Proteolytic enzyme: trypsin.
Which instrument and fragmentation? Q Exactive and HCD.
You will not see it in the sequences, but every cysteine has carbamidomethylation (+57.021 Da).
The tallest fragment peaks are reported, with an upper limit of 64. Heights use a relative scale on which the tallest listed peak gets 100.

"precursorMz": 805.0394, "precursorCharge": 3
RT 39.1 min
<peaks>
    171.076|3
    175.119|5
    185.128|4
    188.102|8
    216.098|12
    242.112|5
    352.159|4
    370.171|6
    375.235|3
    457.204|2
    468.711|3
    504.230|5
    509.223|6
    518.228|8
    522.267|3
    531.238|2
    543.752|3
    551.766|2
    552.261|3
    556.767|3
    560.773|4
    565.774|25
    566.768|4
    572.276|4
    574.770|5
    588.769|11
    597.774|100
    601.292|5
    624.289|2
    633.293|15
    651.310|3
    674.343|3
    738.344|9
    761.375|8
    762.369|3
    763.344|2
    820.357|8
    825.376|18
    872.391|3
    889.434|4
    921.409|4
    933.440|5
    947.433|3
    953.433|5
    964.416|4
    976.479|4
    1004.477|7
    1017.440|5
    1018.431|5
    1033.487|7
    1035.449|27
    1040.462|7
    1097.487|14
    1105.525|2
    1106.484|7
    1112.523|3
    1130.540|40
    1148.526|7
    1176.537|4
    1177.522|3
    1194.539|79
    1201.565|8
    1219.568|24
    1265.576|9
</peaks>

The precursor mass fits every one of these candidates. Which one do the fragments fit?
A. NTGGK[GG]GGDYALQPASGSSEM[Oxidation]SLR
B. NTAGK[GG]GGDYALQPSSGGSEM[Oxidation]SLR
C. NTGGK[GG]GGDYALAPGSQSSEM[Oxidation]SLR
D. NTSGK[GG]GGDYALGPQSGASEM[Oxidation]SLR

NTGGK[GG]GGDYALAPGSQSSEM[Oxidation]SLR, listed as C. Tally of matched b and y ions: 17 for A, 6 for B, 21 for C and 7 for D.

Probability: 99%
Interpreted peaks:
m/z 175.119: y1
m/z 185.128: internal-AL
m/z 188.102: a2
m/z 216.098: b2
m/z 242.112: internal-PGS
m/z 370.171: internal-PGSQ
m/z 375.235: y3
m/z 457.204: internal-PGSQS
m/z 468.711: y8-17^2
m/z 509.223: b10-18^2
m/z 518.228: b10^2
m/z 522.267: y4
m/z 565.774: y11-64^2
m/z 572.276: b5
m/z 574.770: b11^2
m/z 588.769: y11-18^2
m/z 597.774: y11^2
m/z 601.292: y12-64^2
m/z 624.289: y12-18^2
m/z 633.293: y12^2
m/z 651.310: y5
m/z 674.343: y6-64
m/z 738.344: y6
m/z 761.375: y7-64
m/z 825.376: y7
m/z 889.434: y8-64
m/z 953.433: y8
m/z 964.416: b9
m/z 1017.440: b10-18
m/z 1033.487: y19-18^2
m/z 1035.449: b10
m/z 1040.462: y9
m/z 1097.487: y10
m/z 1130.540: y11-64
m/z 1148.526: b11
m/z 1176.537: y11-18
m/z 1177.522: y11-17
m/z 1194.539: y11
m/z 1201.565: b12-18
m/z 1219.568: b12
m/z 1265.576: y12